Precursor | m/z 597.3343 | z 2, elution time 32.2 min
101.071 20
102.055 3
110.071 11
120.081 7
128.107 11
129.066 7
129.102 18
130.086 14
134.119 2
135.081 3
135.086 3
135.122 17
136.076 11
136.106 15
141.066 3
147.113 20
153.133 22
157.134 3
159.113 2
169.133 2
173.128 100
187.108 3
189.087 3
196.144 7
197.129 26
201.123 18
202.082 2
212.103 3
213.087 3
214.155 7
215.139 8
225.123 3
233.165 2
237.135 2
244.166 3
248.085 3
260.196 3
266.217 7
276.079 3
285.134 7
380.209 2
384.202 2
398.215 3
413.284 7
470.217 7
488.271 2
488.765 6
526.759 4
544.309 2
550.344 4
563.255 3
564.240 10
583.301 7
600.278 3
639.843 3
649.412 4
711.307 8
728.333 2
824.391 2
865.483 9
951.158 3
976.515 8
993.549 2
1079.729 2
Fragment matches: 153.133: y1+ | 266.217: y2+ | 413.284: y3+ | 550.344: y4+ | 649.412: y5+ | 865.483: y7+ | 993.549: y8+ | 201.123: b2+ | 135.122: y1-H2O+ | 136.106: y1-NH3+ | 976.515: y8-NH3+ | 488.271: y8-H2O++ | 488.765: y8-NH3++ | 173.128: a2+ | 237.135: internal-VH | 285.134: internal-HF | 384.202: internal-VHF | 101.071: Q immonium | 110.071: H immonium | 120.081: F immonium
Peptide call: TVQTDVHFLK[+6.0201]
ID confidence: very strong, 99%
Not ruled out: nothing close
Molecular formula: C48[13C]6H86N14O16; Calculated mass: 1192.6548 Da; Share of listed intensity explained: 53%; Bond coverage: 7 of 9; Neutral mass: 1192.654 Da; Residues the ladder does not order: T1-V2, T4-D5

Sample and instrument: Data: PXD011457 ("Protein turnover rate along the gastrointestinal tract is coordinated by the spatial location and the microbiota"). Sample: Mus musculus. Conditions of this sample: treatment: germ-free. Digest: trypsin. Fragmentation type: HCD.